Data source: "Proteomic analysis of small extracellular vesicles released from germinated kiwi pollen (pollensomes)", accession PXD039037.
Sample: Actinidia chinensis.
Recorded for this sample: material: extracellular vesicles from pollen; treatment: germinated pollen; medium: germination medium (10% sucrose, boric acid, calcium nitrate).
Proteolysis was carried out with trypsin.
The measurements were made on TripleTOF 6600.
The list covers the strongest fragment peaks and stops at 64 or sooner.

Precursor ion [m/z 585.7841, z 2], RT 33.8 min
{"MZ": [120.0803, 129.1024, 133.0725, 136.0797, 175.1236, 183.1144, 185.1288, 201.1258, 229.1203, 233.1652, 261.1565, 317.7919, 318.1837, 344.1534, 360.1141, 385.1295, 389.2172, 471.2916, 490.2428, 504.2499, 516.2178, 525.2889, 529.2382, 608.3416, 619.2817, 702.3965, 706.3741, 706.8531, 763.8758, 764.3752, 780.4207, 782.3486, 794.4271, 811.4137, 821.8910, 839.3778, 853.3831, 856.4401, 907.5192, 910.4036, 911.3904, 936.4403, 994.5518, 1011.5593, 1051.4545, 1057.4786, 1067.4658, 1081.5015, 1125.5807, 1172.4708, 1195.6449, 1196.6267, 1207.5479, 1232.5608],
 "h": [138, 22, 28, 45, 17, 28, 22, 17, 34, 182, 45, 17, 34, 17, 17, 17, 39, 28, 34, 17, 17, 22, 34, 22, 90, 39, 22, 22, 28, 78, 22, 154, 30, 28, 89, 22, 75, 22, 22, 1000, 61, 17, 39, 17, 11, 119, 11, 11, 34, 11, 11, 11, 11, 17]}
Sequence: LFGAYEWER
Estimated confidence: near certain, 99%
Mods: none | Calculated monoisotopic mass: 1169.5506 Da | Intensity explained: 64% | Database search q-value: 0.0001 | Protein: Leucine aminopeptidase (CEY00_Acc27654, A0A2R6PL37) | Location: 344-352 | Species: Actinidia chinensis | Observed mass: 1169.554 Da | Order not fixed by the main ion series: W7-R9
Explained peaks: {"120.0803": "imm(F)", "233.1652": "a2", "261.1565": "b2", "318.1837": "b3", "389.2172": "b4", "490.2428": "y3", "529.2382": "y8++", "619.2817": "y4", "782.3486": "y5", "853.3831": "y6", "910.4036": "y7", "1057.4786": "y8"}